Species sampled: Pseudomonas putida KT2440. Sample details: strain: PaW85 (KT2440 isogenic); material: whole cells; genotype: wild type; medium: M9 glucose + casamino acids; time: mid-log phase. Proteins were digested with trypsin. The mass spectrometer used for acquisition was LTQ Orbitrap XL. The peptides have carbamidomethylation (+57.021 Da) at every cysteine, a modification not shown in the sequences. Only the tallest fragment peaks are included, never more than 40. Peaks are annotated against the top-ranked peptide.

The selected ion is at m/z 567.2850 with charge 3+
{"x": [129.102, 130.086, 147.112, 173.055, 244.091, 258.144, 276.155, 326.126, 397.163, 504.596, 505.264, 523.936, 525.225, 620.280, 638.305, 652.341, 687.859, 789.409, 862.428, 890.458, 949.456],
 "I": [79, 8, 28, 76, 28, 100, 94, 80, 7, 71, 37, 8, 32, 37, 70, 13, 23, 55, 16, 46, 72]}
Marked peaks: y(1) = 147.11, y(2) = 276.16, y(6) = 620.28, y(9) = 862.43, y(10) = 949.46, y(14)^2 = 652.34, y(15)^2 = 687.86, y(16)^3 = 504.60, b(3) = 326.13, b(4) = 397.16, b(6) = 525.23, b(7) = 638.31, y(1)-18 = 129.10, y(1)-17 = 130.09, y(2)-18 = 258.14
Rank 1: MGHAGAIISGGKGTADEK
Match probability: 99%
Modifications: none
Molecular formula: C70H118N22O25S
Theoretical neutral mass: 1698.8359 Da
Precursor mass error: -1.6 ppm
Matched intensity: 75%
Protein's organism: Pseudomonas putida
Precursor neutral mass: 1698.833 Da
Residues whose order the peaks leave open: M1-G2, G5-A6, G10-K12, G13-D16